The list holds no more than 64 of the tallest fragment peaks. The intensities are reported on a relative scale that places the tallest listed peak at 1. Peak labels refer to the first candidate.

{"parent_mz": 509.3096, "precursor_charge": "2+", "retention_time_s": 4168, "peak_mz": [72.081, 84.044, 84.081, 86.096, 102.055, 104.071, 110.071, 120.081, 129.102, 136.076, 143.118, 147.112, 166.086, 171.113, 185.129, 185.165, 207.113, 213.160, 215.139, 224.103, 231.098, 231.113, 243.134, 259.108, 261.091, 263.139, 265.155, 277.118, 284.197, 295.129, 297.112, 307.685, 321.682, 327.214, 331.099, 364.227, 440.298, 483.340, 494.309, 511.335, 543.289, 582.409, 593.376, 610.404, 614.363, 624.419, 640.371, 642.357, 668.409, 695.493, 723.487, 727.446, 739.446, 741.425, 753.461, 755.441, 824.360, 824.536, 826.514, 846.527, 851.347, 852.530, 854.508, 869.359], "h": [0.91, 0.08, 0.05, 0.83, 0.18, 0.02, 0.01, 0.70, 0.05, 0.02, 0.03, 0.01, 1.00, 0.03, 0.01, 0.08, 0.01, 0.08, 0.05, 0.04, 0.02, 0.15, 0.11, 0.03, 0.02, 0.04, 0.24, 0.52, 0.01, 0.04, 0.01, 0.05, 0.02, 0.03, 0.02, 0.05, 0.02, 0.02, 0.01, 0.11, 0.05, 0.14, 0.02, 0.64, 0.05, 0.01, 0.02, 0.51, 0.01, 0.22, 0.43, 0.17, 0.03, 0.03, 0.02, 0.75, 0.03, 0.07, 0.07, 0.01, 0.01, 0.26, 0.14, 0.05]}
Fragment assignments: 166.086 is y1 +F, 295.129 is y2 +E, 171.113 is b2 +AV, 327.214 is b3 +R, 440.298 is b4 +L, 511.335 is b5 +A, 610.404 is b6 +V, 723.487 is b7 +I, 852.530 is b8 +E, 277.118 is y2-H2O, 494.309 is b5-NH3, 593.376 is b6-NH3, 143.118 is a2, 483.340 is a5, 582.409 is a6, 695.493 is a7, 824.536 is a8, 185.129 is int(LA), 185.165 is int(VI-CO), 213.160 is int(VI), 215.139 is int(IE-CO), 243.134 is int(IE), 284.197 is int(LAV), 72.081 is V immonium, 84.044 is E-H2O immonium, 86.096 is L/I immonium, 102.055 is E immonium, 120.081 is F immonium
Proposed peptides:
* AVRLAVIEF (99%)
Elemental formula: C48H80N12O12
Bond coverage: 7 of 8
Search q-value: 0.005
Protein: KIF-binding protein (KIFBP, Q96EK5)
Taxon: Homo sapiens
Residues the ladder does not order: A1-V2

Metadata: Species listed for the study: Homo sapiens and Human immunodeficiency virus 1. The sample: strain: CD4.221-C*12:02; material: B lymphoblastoid cells; treatment: HIV-1 NL4-3 PolV472A infection; genotype: virus Pol V472A mutant; time: 3 days post infection; extract: HLA class I peptides (W6/32 immunoprecipitation); fraction: even fraction pool. A protease was not used on the sample before the peptides were measured. What were the spectra measured on? Q Exactive HF.